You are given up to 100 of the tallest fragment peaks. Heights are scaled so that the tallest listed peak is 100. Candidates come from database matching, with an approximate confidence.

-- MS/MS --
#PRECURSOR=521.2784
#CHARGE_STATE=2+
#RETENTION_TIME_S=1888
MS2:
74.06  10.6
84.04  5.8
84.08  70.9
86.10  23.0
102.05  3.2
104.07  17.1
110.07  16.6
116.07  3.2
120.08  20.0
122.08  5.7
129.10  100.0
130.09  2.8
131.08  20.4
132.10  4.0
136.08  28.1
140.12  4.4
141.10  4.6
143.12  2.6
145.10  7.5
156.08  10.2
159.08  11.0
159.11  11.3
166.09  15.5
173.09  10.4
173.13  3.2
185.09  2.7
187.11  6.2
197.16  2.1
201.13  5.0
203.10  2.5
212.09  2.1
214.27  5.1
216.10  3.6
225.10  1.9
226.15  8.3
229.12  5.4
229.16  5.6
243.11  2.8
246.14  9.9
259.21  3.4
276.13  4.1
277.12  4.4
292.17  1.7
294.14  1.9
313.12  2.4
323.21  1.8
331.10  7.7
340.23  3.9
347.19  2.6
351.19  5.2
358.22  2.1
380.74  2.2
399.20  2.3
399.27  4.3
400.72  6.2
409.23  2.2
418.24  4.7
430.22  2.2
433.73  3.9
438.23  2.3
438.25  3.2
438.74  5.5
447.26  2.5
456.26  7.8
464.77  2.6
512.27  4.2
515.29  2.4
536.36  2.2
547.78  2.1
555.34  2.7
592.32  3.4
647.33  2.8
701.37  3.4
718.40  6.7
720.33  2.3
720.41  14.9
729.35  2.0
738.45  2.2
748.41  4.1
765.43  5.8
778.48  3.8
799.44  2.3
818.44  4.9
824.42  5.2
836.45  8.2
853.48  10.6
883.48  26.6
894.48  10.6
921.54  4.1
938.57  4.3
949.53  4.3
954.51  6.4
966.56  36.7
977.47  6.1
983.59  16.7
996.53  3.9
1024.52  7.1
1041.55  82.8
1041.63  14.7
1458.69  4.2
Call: SAYKRAAQF 99%
Modifications: none
Formula: C47H72N14O13
Error: +1.8 ppm
Intensity explained: 38%
Precursor neutral mass: 1040.542 Da
Fragment assignments:
- 84.04: immonium Q-NH3
- 84.08: immonium K-NH3
- 120.08: immonium F
- 131.08: a2
- 136.08: immonium Y
- 159.08: b2
- 166.09: y1
- 276.13: y2-H2O
- 277.12: y2-NH3
- 294.14: y2
- 430.22: b8-NH3++
- 433.73: y7-NH3++
- 438.74: b8++
- 512.27: p-H2O++
- 592.32: y5
- 720.41: y6
- 748.41: b7
- 883.48: y7
- 954.51: y8
- 1041.55: p

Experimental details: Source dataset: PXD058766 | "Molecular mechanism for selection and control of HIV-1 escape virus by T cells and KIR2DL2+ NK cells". Organisms in this study: Homo sapiens and Human immunodeficiency virus 1. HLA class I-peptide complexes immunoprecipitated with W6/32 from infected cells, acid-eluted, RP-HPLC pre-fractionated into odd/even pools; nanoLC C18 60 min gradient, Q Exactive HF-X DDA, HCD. Sample details: strain: CD4.221-C*12:02; material: B lymphoblastoid cells; treatment: HIV-1 NL4-3 infection; genotype: virus wild type; time: 3 days post infection; extract: HLA class I peptides (W6/32 immunoprecipitation); fraction: odd fraction pool. There was no protease digestion in this experiment.